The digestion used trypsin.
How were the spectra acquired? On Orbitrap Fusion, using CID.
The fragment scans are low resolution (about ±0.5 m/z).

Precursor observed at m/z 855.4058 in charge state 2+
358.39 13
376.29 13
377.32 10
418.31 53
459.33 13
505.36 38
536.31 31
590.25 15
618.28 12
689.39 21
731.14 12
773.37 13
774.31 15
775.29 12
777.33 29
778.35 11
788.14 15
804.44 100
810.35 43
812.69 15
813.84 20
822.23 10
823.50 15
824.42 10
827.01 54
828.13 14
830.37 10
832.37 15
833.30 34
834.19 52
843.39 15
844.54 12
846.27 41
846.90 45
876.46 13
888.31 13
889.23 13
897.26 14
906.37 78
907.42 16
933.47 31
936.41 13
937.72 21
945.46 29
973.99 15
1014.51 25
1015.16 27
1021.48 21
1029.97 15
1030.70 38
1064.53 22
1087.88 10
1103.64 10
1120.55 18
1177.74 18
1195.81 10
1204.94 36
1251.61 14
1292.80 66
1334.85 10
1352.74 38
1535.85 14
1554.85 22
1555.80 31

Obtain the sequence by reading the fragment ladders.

The 2+ precursor at m/z 855.4058 corresponds to a neutral mass of 1708.797 Da.

y-ion ladder, read starting at the C-terminus, from H2O plus a proton (19.018):
y? 418.31: +399.29 = residues not identified by this step
y? 777.33: +359.02 = residues not identified by this step
y? 906.37: +129.04 = E
y? 1021.48: +115.11 = D
y? 1120.55: +99.07 = V
y? 1251.61: +131.06 = M
y? 1352.74: +101.13 = T
Whole peptide (MH+) minus the last y ion: 357.06 = Q with the terminal +229.16

b ladder (N-terminus first), start = proton (1.007):
b1 358.39: +357.38 = Q with the terminal +229.16
b2 459.33: +100.94 = T
b3 590.25: +130.92 = M
b4 689.39: +99.14 = V
b5 804.44: +115.05 = D
b6 933.47: +129.03 = E
b7 1064.53: +131.06 = M
b8 1177.74: +113.21 = L/I
b? 1535.85: +358.11 = residues not identified by this step
Last b ion to whole peptide (MH+, less water): 155.94 = R

Between the cleavages of b 1177.74 and y 418.31, by the precursor mass: 114.76 = D
Between the cleavages of b 1535.85 and y 418.31, by the precursor mass: 243.35 = a gap (could be D + Q, or E + N, or G + W, or R + S, in either order)

The steps fix [+229.1629]-QTMVDEMLD<gap 243.35>R, where a mass stands for residues that they leave open. I and L are not distinguished.

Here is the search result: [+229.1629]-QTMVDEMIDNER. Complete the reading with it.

Gap 243.35 -> NE (243.086)
Whole peptide: calculated 1708.796 Da, measured 1708.797.

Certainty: 0.99
Assignments: b5 (804.44), y7 (906.37), y3 (418.31), p-H2O^2+ (846.90), y11 (1352.74), b6 (933.47), y6 (777.33), b7 (1064.53), y8 (1021.48), b4 (689.39), y9 (1120.55), b8 (1177.74), y7 isotope (907.42), b3 (590.25), y10 (1251.61), b11 (1535.85), b1 (358.39), b2 (459.33), y6 isotope (778.35)